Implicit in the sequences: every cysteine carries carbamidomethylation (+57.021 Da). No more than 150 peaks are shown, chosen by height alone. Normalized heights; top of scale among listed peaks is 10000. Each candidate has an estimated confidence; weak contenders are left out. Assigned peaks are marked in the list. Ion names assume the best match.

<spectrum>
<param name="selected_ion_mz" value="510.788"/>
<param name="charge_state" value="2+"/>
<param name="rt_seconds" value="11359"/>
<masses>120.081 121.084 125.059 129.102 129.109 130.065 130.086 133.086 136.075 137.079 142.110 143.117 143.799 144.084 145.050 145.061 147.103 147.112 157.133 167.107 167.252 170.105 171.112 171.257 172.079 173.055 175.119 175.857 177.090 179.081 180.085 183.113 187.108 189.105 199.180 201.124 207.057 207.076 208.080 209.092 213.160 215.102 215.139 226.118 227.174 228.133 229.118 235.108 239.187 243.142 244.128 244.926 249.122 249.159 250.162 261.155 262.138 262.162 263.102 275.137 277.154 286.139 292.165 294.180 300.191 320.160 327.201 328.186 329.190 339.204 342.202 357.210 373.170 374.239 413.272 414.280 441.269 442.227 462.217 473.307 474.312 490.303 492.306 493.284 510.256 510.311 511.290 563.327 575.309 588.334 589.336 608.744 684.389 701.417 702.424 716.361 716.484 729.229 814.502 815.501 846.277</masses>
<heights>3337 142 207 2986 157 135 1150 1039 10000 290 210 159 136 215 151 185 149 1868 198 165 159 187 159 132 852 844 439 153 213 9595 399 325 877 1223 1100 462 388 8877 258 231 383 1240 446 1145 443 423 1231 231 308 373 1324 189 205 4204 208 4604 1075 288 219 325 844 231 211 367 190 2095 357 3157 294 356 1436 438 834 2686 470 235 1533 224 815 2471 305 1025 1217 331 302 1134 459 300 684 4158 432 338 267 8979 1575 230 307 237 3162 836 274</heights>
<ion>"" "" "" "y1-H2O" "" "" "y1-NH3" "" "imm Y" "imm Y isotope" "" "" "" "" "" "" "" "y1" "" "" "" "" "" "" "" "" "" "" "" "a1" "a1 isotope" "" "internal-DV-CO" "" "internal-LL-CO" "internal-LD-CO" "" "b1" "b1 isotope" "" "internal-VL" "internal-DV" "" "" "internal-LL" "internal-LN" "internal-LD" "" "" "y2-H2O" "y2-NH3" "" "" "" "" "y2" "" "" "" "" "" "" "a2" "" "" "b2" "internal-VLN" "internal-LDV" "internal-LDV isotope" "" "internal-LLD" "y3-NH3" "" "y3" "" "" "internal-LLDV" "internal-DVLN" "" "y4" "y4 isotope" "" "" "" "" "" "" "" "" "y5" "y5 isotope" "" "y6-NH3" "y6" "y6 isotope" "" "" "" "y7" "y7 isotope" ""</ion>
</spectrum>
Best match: (carb)-YLLDVLNK [0.99]
Formula: C47H77N11O14
Neutral mass: 1019.561 Da
Order taken from the database: none

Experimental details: The sample was obtained from Homo sapiens. Recorded for this sample: run type: fraction series; strain: HEK293; material: cells; dose: 250 µg peptide; fraction: 01. Peptides were produced with trypsin as the protease. Precursors were fragmented using HCD.